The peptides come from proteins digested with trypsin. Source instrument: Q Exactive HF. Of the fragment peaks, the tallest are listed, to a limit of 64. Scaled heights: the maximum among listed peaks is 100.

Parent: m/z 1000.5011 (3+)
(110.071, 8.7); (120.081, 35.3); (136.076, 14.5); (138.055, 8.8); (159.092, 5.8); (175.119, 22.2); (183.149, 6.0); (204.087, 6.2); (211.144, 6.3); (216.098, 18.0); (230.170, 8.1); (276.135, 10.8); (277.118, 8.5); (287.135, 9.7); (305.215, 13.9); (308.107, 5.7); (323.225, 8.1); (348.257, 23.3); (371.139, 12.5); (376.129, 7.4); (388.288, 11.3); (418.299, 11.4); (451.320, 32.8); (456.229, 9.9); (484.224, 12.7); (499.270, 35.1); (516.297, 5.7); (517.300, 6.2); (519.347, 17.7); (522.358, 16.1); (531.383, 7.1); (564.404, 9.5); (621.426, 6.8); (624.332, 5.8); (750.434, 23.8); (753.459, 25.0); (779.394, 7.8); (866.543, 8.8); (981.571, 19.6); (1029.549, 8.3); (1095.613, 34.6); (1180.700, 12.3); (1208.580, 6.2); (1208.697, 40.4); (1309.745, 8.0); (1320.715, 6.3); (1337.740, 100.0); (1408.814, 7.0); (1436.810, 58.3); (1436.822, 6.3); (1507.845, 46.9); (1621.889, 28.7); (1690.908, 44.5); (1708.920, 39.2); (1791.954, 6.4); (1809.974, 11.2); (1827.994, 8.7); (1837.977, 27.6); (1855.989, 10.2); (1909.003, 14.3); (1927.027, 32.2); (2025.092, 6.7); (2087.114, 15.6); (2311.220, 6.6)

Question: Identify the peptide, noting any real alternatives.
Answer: [TMTpro]-LTPHIDNLEVANSFAVTNAFC[Carbamidomethyl]SQF
Chance of being right: 0.99

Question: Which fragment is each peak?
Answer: [(1337.74, "b9"), (1436.81, "b10"), (1507.85, "b11"), (1690.91, "b13-H2O"), (1208.70, "b8"), (1708.92, "b13"), (120.08, "immonium F"), (1095.61, "b7"), (1927.03, "b15"), (1621.89, "b12"), (1837.98, "b14-H2O"), (753.46, "b4"), (981.57, "b6"), (216.10, "internal TN"), (519.35, "b2"), (1909.00, "b15-H2O"), (305.22, "intact tag"), (1180.70, "a8"), (418.30, "b1"), (276.14, "y2-H2O"), (1855.99, "b14"), (287.14, "internal TNA"), (866.54, "b5"), (110.07, "immonium H"), (1827.99, "a14"), (277.12, "y2-NH3"), (1309.75, "a9"), (376.13, "internal C[Carbamidomethyl]SQ"), (1408.81, "a10"), (1320.72, "b9-NH3"), (308.11, "internal FC[Carbamidomethyl]")]

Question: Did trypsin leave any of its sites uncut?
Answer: Missed sites: 0.